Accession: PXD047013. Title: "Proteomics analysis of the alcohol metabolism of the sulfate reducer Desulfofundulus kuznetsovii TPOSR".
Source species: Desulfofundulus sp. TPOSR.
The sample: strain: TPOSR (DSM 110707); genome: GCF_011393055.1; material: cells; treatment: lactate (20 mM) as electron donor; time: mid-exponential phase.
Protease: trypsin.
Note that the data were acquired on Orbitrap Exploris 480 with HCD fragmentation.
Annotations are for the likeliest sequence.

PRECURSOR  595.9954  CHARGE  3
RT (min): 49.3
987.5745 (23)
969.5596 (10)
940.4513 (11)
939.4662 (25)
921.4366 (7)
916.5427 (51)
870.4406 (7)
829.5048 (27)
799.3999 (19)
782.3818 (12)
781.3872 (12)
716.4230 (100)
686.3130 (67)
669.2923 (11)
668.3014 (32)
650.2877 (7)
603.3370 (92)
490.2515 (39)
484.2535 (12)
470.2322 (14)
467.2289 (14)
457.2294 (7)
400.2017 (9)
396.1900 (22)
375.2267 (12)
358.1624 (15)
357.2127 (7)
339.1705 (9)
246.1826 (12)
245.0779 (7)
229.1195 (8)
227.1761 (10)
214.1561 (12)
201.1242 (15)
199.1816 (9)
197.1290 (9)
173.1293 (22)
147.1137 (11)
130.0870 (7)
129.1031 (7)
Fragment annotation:
mz,ion
147.1137,y1
246.1826,y2
375.2267,y3
490.2515,y4
603.3370,y5
716.4230,y6
829.5048,y7
916.5427,y8
987.5745,y9
484.2535,b5
686.3130,b7
799.3999,b8
870.4406,b9
129.1031,y1-H2O
130.0870,y1-NH3
357.2127,y3-H2O
969.5596,y9-H2O
339.1705,b3-NH3
396.1900,b4-NH3
467.2289,b5-NH3
668.3014,b7-H2O
669.2923,b7-NH3
781.3872,b8-H2O
782.3818,b8-NH3
939.4662,b10-H2O
940.4513,b10-NH3
214.1561,a2
173.1293,int SL-CO
199.1816,int LL-CO
201.1242,int SL
227.1761,int LL
229.1195,int DL
245.0779,int DE
358.1624,int LDE
457.2294,int LDEV
Proposed peptides:
  QINGASDLASLLLDEVK (prob. 99%)
Modified residues: none
Theoretical neutral mass: 1784.9520 Da
Precursor error: +6.9 ppm
Explained intensity: 94%
Source protein: Aminotransferase (SAMN02745219_00479, A0A1M6BQT0)
Position in protein: 340-356
Precursor neutral mass: 1784.964 Da